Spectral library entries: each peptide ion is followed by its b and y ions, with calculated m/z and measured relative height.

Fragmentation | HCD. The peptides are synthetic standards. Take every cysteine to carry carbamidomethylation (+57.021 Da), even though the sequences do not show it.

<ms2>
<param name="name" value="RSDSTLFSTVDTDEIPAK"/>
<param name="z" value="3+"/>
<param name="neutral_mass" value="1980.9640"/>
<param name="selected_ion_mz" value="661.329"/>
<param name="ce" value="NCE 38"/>
<mz_values>147.113 218.150 315.203 359.167 428.287 446.199 547.247 557.329 660.331 672.356 773.404 807.400 834.392 888.431 894.432 987.499 995.479</mz_values>
<intensity_values>21 15 100 14 9 2 32 5 76 5 8 22 1 16 8 4 5</intensity_values>
<assignment>"y(1)" "y(2)" "y(3)" "b(3)" "y(4)" "b(4)" "b(5)" "y(5)" "b(6)" "y(6)" "y(7)" "b(7)" "b(15)²⁺" "y(8)" "b(8)" "y(9)" "b(9)"</assignment>
</ms2>

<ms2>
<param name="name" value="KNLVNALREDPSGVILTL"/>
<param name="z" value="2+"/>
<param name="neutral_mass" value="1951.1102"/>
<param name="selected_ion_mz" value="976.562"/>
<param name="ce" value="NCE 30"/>
<mz_values>132.102 233.150 243.145 346.234 356.229 455.298 459.318 577.320 640.378 669.362 697.873 747.407 753.462 799.492 803.949 860.491 909.563 911.015 1038.605 1153.632 1199.663 1312.747 1337.717 1394.739 1493.807 1497.827 1606.891</mz_values>
<intensity_values>1 18 3 4 4 5 2 8 2 3 28 100 2 8 86 45 3 18 2 28 2 1 1 2 4 2 2</intensity_values>
<assignment>"y(1)" "y(2)" "b(2)" "y(3)" "b(3)" "b(4)" "y(4)" "b(10)²⁺" "b(6)" "b(12)²⁺" "b(13)²⁺" "b(14)²⁺" "b(7)" "y(8)" "b(15)²⁺" "b(16)²⁺" "b(8)" "b(17)²⁺" "b(9)" "b(10)" "y(11)" "y(12)" "b(12)" "b(13)" "b(14)" "y(14)" "b(15)"</assignment>
</ms2>

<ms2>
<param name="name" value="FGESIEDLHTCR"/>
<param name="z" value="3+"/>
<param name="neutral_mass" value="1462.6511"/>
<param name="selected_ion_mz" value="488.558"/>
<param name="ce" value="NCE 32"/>
<mz_values>175.119 205.097 287.132 334.140 335.150 343.674 401.187 421.172 436.197 465.709 522.251 534.256 565.767 573.256 630.288 658.799 686.340 801.367 930.410 1028.468 1043.494 1130.526</mz_values>
<intensity_values>53 67 32 11 21 29 15 5 85 50 35 5 57 90 25 50 60 67 100 5 15 17</intensity_values>
<assignment>"y(1)" "b(2)" "y(4)²⁺" "b(3)" "y(2)" "y(5)²⁺" "y(6)²⁺" "b(4)" "y(3)" "y(7)²⁺" "y(8)²⁺" "b(5)" "y(9)²⁺" "y(4)" "y(10)²⁺" "y(11)²⁺" "y(5)" "y(6)" "y(7)" "b(9)" "y(8)" "y(9)"</assignment>
</ms2>

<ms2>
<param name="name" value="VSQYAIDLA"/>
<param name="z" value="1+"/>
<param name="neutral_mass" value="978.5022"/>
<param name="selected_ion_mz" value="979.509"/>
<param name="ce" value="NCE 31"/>
<mz_values>187.108 203.139 315.166 478.230 549.267 662.351 777.378</mz_values>
<intensity_values>13 12 73 60 100 25 30</intensity_values>
<assignment>"b(2)" "y(2)" "b(3)" "b(4)" "b(5)" "b(6)" "b(7)"</assignment>
</ms2>

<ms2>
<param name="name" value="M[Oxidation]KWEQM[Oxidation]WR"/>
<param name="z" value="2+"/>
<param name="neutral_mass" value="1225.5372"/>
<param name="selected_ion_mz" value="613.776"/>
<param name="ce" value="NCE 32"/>
<mz_values>175.119 276.138 361.198 462.217 476.211 508.234 540.258 591.260 636.292 765.335 951.414 1079.509</mz_values>
<intensity_values>19 44 11 21 4 10 19 4 24 59 100 6</intensity_values>
<assignment>"y(1)" "b(2)" "y(2)" "b(3)" "y(6)²⁺" "y(3)" "y(7)²⁺" "b(4)" "y(4)" "y(5)" "y(6)" "y(7)"</assignment>
</ms2>

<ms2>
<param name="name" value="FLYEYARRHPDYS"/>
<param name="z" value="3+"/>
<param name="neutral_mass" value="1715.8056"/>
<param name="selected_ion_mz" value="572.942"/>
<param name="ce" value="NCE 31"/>
<mz_values>261.160 481.193 582.781 647.302 724.857 728.834 785.376 943.467</mz_values>
<intensity_values>7 1 5 10 4 100 26 2</intensity_values>
<assignment>"b(2)" "y(4)" "y(9)²⁺" "y(10)²⁺" "b(11)²⁺" "y(11)²⁺" "y(12)²⁺" "b(7)"</assignment>
</ms2>